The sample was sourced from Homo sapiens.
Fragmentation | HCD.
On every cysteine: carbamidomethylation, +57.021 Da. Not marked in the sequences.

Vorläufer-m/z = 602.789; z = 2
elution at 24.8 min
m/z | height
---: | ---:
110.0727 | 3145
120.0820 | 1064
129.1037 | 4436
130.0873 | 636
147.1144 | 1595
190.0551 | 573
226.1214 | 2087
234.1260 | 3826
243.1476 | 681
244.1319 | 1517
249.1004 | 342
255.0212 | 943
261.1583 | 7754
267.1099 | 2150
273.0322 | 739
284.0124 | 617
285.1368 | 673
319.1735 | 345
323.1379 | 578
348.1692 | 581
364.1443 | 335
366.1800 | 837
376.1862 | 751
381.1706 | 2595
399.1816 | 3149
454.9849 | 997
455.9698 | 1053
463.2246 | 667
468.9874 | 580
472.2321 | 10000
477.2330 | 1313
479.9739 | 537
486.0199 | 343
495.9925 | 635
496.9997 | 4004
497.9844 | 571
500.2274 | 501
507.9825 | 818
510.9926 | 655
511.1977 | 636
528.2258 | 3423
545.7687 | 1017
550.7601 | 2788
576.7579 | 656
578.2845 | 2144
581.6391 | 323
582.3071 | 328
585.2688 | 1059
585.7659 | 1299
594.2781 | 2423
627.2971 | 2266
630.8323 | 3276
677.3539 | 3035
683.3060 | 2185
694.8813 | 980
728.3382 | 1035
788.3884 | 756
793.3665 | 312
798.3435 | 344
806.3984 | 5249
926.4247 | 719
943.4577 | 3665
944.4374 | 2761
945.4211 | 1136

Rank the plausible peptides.
NFHEVTTDNK
Probability: 99%

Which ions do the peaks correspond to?
H immonium 110.0727; F immonium 120.0820; y1-18 129.1037; y1-17 130.0873; y1 147.1144; a2 234.1260; y2-18 243.1476; y2-17 244.1319; internal HE-18 249.1004; y2 261.1583; internal HE 267.1099; internal FH 285.1368; internal HEV-18 348.1692; internal HEV 366.1800; y3 376.1862; b3-18 381.1706; b3 399.1816; y8-18^2 463.2246; y8^2 472.2321; y4 477.2330; a4 500.2274; b4-17 511.1977; b4 528.2258; y9^2 545.7687; y5 578.2845; precursor-17^2 594.2781; b5 627.2971; y6 677.3539; b6 728.3382; y7-18 788.3884; y7 806.3984; y8-17 926.4247; y8 943.4577

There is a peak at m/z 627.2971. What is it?
m/z 627.2971 is labelled b5, which refers to the first 5 residues (NFHEV), charge 1+.

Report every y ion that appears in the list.
y1, y2, y3, y4, y5, y6, y7, y8 and y9.

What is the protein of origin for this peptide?
Glycine receptor subunit alpha-3 (GLRA3, O75311), residues 140 to 149.

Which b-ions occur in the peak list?
b3, b4, b5 and b6.